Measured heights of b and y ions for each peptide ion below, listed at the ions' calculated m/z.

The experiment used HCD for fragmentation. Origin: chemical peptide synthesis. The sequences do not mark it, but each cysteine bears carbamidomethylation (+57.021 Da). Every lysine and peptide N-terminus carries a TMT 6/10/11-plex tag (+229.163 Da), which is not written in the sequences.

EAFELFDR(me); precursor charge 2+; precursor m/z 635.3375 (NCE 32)
<pre>
189.135  100 [y1]
304.162  3 [y2]
359.213  23 [b1]
430.250  13 [b2]
451.230  2 [y3]
564.314  11 [y4]
577.318  9 [b3]
693.357  3 [y5]
706.361  25 [b4]
819.445  14 [b5]
840.425  4 [y6]
911.462  9 [y7]
966.513  5 [b6]
1081.540  20 [b7]
</pre>

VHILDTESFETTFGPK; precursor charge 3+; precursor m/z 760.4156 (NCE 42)
<pre>
233.652  7 [b2^2]
237.168  9 [y2^2]
265.679  1 [y3^2]
290.194  20 [b3^2]
329.239  28 [b1]
346.736  11 [b4^2]
376.276  48 [y1]
404.250  55 [b5^2]
454.774  18 [b6^2]
466.298  100 [b2]
473.328  72 [y2]
519.295  19 [b7^2]
530.350  88 [y3]
562.811  16 [b8^2]
579.382  59 [b3]
677.418  35 [y4]
692.466  28 [b4]
778.466  12 [y5]
807.493  35 [b5]
879.514  9 [y6]
908.540  6 [b6]
1008.556  3 [y7]
1037.583  9 [b7]
1124.615  6 [b8]
1271.683  1 [b9]
</pre>

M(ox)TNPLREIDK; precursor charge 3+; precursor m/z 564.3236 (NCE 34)
<pre>
302.697  2 [y3^2]
376.276  56 [y1]
377.206  3 [b1]
445.269  3 [y5^2]
479.771  8 [b6^2]
491.303  36 [y2]
544.292  7 [b7^2]
550.337  16 [y7^2]
592.296  24 [b3]
604.387  18 [y3]
607.359  100 [y8^2]
657.883  25 [y9^2]
658.348  26 [b9^2]
733.429  20 [y4]
</pre>

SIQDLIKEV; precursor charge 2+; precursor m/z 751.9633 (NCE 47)
<pre>
317.202  57 [b1]
430.286  21 [b2]
558.345  14 [b3]
604.387  17 [y3]
673.372  100 [b4]
717.471  6 [y4]
786.456  22 [b5]
830.555  6 [y5]
899.540  7 [b6]
945.582  2 [y6]
1073.640  1 [y7]
</pre>